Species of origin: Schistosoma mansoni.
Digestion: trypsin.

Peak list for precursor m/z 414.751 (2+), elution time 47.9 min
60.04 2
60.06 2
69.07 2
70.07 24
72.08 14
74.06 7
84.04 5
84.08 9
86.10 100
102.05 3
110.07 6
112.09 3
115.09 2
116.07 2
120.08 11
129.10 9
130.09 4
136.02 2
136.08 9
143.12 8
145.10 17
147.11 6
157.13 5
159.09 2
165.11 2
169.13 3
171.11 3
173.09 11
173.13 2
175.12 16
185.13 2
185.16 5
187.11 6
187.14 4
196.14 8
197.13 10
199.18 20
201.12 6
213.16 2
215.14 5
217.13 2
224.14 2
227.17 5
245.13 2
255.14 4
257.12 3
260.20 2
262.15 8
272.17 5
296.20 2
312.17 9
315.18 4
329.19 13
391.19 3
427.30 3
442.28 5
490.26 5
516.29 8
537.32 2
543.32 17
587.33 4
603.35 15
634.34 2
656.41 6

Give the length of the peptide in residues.
Length: 8 residues.

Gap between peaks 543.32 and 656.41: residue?
Subtraction gives 113.09, which matches the residue mass of leucine or isoleucine (L/I) (113.08).

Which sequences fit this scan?
TAITIPGR (very high, 98%)

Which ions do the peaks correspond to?
175.12 = y1; 329.19 = y3; 442.28 = y4; 543.32 = y5; 656.41 = y6; 173.09 = b2; 312.17 = y3-NH3; 74.06 = a1; 145.10 = a2; 157.13 = int(AI-CO); 185.13 = int(AI); 187.14 = int(IT-CO); 197.13 = int(IT-H2O); 215.14 = int(IT); 70.07 = immonium P; 86.10 = immonium L/I; 112.09 = immonium R-NH3

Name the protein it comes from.
Putative pur-alpha (G4VH00), residues 237 to 244.

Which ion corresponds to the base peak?
The identity of the m/z 86.10 peak is immonium L/I: the immonium ion of leucine or isoleucine.

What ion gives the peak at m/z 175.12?
Assignment for m/z 175.12: y1, i.e. the last residue (R), charge 1+.

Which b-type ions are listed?
b2.